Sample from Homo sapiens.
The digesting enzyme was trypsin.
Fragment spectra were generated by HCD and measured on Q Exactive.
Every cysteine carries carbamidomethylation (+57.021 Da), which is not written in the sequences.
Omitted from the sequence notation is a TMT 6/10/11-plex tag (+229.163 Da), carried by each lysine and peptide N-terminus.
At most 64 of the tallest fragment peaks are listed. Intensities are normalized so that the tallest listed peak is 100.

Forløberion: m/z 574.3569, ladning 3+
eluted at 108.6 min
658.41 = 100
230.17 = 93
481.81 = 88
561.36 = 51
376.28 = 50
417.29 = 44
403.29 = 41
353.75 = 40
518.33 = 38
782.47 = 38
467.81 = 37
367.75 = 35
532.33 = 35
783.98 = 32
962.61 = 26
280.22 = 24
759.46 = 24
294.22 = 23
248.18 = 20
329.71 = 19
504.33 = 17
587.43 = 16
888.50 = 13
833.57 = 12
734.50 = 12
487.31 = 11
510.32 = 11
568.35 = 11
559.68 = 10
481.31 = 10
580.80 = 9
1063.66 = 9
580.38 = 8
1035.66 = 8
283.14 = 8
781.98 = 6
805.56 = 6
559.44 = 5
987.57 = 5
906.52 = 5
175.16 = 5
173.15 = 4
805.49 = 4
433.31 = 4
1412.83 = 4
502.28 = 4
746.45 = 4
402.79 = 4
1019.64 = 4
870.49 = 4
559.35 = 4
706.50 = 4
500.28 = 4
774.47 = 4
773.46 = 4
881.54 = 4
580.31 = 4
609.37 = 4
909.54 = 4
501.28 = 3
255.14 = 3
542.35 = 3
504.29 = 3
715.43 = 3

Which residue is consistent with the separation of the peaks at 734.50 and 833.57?
Observed difference: 99.07. Matching residue: valine (V). Residue mass: 99.07.

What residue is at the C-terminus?
K, lysine.

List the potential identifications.
KFVETPGQK
ID confidence: secure

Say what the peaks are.
376.28: y1+
504.33: y2+
561.36: y3+
658.41: y4+
329.71: y4++
759.46: y5+
888.50: y6+
987.57: y7+
587.43: b1+
294.22: b1++
734.50: b2+
367.75: b2++
833.57: b3+
417.29: b3++
962.61: b4+
481.81: b4++
1063.66: b5+
532.33: b5++
609.37: b7++
487.31: y2-NH3+
870.49: y6-H2O+
559.44: a1+
706.50: a2+
805.56: a3+
1035.66: a5+
568.35: parent-H2O+++
283.14: int PGQ
230.17: tag ion

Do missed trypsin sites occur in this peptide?
1, on the C-terminal side of K1.

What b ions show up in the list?
b1, b2, b3, b4, b5 and b7.